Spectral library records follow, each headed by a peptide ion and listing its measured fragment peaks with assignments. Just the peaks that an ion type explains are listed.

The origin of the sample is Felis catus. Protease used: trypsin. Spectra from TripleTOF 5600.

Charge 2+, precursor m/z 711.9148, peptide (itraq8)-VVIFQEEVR
mz[175.117] = 22 "y1"; mz[257.164] = 6 "y2-NH3"; mz[274.186] = 37 "y2"; mz[305.210] = 20 "tag ion";
mz[376.289] = 8 "a1"; mz[404.277] = 87 "b1"; mz[503.343] = 31 "b2"; mz[532.268] = 8 "y4";
mz[616.428] = 15 "b3"; mz[660.327] = 13 "y5"; mz[807.390] = 18 "y6"; mz[920.458] = 27 "y7";
mz[1019.565] = 100 "y8"; mz[1149.624] = 7 "b7"
Confidence in the match: 0.99

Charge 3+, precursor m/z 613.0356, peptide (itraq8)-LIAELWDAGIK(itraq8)
mz[159.093] = 78 "Imm-W"; mz[305.210] = 19 "tag ion"; mz[418.291] = 84 "b1"; mz[451.311] = 100 "y1";
mz[503.381] = 11 "a2"; mz[531.374] = 49 "b2"; mz[564.395] = 18 "y2"; mz[602.417] = 70 "b3";
mz[621.432] = 14 "y3"; mz[692.465] = 17 "y4"; mz[731.464] = 65 "b4"; mz[844.541] = 43 "b5";
mz[1273.698] = 9 "b9"
Confidence in the match: 0.99

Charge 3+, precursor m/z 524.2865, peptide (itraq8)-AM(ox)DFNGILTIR
mz[143.117] = 13 "int GI-CO"; mz[158.091] = 12 "y1-NH3"; mz[171.113] = 5 "int GI"; mz[175.118] = 47 "y1";
mz[187.143] = 23 "int LT-CO"; mz[197.130] = 6 "int LT-H2O"; mz[215.137] = 15 "int LT"; mz[235.108] = 17 "int DF-CO";
mz[263.069] = 6 "int M(ox)D"; mz[263.101] = 6 "int DF"; mz[271.176] = 16 "y2-NH3"; mz[288.206] = 6 "y2";
mz[305.209] = 14 "tag ion"; mz[376.247] = 100 "b1"; mz[385.241] = 5 "int GILT"; mz[389.249] = 29 "y3";
mz[485.314] = 5 "y4-NH3"; mz[502.336] = 61 "y4"; mz[574.308] = 42 "b3-CH4SO"; mz[615.414] = 5 "y5";
mz[638.310] = 24 "b3"; mz[672.438] = 51 "y6"
Confidence in the match: 0.99

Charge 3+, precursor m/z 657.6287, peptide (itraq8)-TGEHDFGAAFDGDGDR
mz[110.073] = 100 "Imm-H"; mz[158.094] = 22 "y1-NH3"; mz[175.120] = 65 "y1"; mz[330.147] = 22 "y3-NH3";
mz[347.167] = 76 "y3"; mz[365.188] = 22 "b4++"; mz[382.156] = 16 "y7-H2O++"; mz[406.254] = 25 "b1";
mz[445.272] = 17 "b2-H2O"; mz[463.286] = 22 "b2"; mz[519.213] = 67 "y5"; mz[564.323] = 31 "a3";
mz[592.332] = 68 "b3"; mz[617.216] = 22 "y6-NH3"; mz[729.377] = 16 "b4"; mz[781.309] = 49 "y7";
mz[844.411] = 22 "b5"; mz[923.388] = 21 "y9"; mz[980.407] = 19 "y10"; mz[1048.497] = 37 "b7"
Confidence in the match: 0.99

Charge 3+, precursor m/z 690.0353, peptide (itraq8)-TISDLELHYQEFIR
mz[158.094] = 16 "y1-NH3"; mz[175.121] = 45 "y1"; mz[406.256] = 38 "b1"; mz[692.373] = 37 "y5";
mz[721.406] = 100 "b4"; mz[837.432] = 17 "y6-H2O"; mz[855.438] = 94 "y6"; mz[947.503] = 18 "b13++";
mz[963.538] = 19 "b6"; mz[992.492] = 28 "y7"; mz[1076.606] = 31 "b7"; mz[1105.589] = 15 "y8";
mz[1213.679] = 16 "b8"
Confidence in the match: 0.99